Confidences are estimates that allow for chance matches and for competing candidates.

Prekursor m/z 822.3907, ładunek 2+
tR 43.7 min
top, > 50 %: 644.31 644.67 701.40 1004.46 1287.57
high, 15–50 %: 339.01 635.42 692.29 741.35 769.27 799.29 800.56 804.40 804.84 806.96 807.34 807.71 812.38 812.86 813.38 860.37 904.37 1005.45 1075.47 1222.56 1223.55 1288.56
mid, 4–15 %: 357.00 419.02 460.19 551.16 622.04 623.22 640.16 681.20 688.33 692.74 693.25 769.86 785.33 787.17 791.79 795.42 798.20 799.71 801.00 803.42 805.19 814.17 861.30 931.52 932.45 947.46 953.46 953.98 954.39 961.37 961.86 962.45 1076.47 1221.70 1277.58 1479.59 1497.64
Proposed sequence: ELNPDAGSGDEVEAIK
Confidence: near certain, 99%
Monoisotopic mass: 1642.7686 Da
Matched intensity: 47%
Bonds covered: 10 of 15
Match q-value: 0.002
Neutral mass: 1642.767 Da
Specificity: one end was not made by the enzyme
Order not fixed by the main ion series: E1-L2, P4-D5, E11-V12, E13-I15
Fragment annotation: 460.19 (y4), 688.33 (y6), 803.42 (y7), 860.37 (y8), 947.46 (y9), 1004.46 (y10), 1075.47 (y11), 1287.57 (y13), 644.31 (y13^2), 701.40 (y14^2), 357.00 (b3), 640.16 (b6), 1497.64 (b15), 785.33 (y7-18), 339.01 (b3-18), 551.16 (b5-18), 623.22 (b6-17), 1479.59 (b15-18), 861.30 (y8 13C), 1005.45 (y10 13C), 1076.47 (y11 13C), 1288.56 (y13 13C)

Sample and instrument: Sample: Rhizobium cf. leguminosarum. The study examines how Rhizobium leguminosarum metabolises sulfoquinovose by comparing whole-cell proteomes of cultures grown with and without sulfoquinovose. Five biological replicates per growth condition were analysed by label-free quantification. Recorded for this sample: material: whole cell lysate; treatment: sulfoquinovose. The protease here was trypsin. The measurements used LTQ Orbitrap Elite as the mass spectrometer and CID for fragmentation. Expect fragment mass errors of up to 0.5 m/z.